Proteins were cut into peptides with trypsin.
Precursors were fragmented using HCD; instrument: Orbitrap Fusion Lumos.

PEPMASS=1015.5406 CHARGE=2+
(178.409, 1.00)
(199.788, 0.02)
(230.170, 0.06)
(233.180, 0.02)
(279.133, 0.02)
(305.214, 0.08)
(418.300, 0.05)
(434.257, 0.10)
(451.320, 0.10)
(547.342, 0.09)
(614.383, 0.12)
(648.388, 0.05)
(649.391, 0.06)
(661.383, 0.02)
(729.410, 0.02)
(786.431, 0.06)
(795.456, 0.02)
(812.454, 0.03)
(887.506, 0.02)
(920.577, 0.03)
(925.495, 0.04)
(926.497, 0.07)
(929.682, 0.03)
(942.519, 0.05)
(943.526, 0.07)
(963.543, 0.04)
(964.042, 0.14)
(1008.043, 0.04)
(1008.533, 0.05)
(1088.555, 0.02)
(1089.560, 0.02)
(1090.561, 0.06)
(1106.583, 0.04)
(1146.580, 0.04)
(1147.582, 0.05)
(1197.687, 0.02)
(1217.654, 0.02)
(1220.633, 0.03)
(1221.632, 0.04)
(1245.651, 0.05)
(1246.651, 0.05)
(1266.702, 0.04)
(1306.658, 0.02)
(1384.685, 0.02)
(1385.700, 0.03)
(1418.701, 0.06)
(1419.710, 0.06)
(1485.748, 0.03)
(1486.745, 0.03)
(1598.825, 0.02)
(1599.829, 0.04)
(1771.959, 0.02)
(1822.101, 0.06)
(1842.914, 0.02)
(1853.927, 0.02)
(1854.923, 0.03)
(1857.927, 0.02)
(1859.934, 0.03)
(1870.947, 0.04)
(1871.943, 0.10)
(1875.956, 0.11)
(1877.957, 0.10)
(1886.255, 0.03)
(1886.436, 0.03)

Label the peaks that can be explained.
451.32 y1 +K(tmtpro); 614.38 y2 +Y; 729.41 y3 +D; 786.43 y4 +G; 942.52 y6 +GV; 434.26 b1 +(tmtpro)-E; 547.34 b2 +L; 648.39 b3 +T; 925.50 b5 +YN; 1088.56 b6 +Y; 305.21 cleaved tag; 1089.56 b6 isotope

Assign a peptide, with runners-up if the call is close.
(tmtpro)-ELTYNYGVGDYK(tmtpro) (99%)

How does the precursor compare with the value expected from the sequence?
Theoretical m/z 1015.5400; mass error +0.6 ppm.

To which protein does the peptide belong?
Glyoxalase domain-containing protein 4 (GLOD4, Q9HC38), residues 85 to 96.